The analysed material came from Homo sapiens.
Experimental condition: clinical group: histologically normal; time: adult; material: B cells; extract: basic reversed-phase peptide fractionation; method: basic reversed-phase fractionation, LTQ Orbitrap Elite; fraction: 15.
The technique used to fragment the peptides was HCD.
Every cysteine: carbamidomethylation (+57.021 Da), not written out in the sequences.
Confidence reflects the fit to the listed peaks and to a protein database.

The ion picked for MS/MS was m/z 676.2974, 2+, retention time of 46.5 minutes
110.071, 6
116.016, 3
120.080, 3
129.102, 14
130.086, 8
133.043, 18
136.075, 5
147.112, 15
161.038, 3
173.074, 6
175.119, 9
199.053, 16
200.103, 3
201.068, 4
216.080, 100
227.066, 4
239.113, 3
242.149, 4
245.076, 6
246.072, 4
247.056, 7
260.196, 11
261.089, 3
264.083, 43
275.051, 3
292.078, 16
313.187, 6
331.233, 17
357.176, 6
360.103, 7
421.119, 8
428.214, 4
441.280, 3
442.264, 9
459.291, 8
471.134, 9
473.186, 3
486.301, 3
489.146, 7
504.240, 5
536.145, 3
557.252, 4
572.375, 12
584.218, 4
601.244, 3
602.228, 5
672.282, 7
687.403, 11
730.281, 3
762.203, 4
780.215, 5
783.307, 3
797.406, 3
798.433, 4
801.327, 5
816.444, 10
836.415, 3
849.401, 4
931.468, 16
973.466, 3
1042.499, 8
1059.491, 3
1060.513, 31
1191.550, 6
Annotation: a2 = 264.083, y9 = 1060.513, a1 = 133.043, y3 = 331.233, y8 = 931.468, b2 = 292.078, y1 = 147.112, y1-H2O = 129.102, y5 = 572.375, y2 = 260.196, y6 = 687.403, y7 = 816.444, y4-NH3 = 442.264, y4 = 459.291, y1-NH3 = 130.086, b3 = 421.119, y9-H2O = 1042.499, int(DED) = 360.103, int(EDED) = 489.146, y10 = 1191.550, int(LQA) = 313.187, int(DLQ) = 357.176, int(ED) = 245.076, b6 = 780.215, int(DLQA) = 428.214, y7-H2O = 798.433, int(ED-H2O) = 227.066, b6-H2O = 762.203, int(LQ) = 242.149, b4 = 536.145, y4-H2O = 441.280, int(DEDL) = 473.186, int(ME) = 261.089, int(QA) = 200.103
Matches:
1. CMEDEDLQALK	confident
Calculated mass: 1350.5796 Da
Share of listed intensity explained: 58%
Source protein: Protein transport protein Sec23A (SEC23A, Q15436)
Species: Homo sapiens